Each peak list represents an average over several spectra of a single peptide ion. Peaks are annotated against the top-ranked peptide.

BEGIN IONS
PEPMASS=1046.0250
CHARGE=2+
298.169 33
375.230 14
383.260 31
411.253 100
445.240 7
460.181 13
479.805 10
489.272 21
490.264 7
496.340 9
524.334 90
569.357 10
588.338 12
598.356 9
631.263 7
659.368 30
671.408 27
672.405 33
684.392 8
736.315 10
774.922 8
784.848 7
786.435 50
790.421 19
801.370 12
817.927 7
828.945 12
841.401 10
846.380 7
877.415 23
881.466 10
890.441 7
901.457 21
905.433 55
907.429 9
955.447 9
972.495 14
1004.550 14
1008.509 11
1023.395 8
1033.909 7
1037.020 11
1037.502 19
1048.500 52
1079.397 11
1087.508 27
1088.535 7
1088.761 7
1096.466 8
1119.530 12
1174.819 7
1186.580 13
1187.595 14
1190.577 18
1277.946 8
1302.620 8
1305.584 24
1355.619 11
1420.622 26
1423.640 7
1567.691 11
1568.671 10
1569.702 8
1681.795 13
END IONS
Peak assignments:
375.230,y3
489.272,y4
588.338,y5
659.368,y6
790.421,y7
905.433,y8
1119.530,y10
1190.577,y11
1305.584,y12
1420.622,y13
1567.691,y14
298.169,b3
411.253,b4
524.334,b5
671.408,b6
786.435,b7
901.457,b8
972.495,b9
1087.508,b10
1186.580,b11
383.260,a4
496.340,a5
1037.020,p-H2O^2+
1037.502,p-NH3^2+
1187.595,b11 isotope
1568.671,y14 isotope
Shortlist:
- SPLIIFDDADVDMAVNLSR	0.99
Theoretical neutral mass: 2090.0354 Da
Cleavages seen: 14 of 18
Residues the ladder does not order: S1-L3, L17-R19

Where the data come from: The sample was sourced from Zea mays. For these spectra the fragmentation method was CID.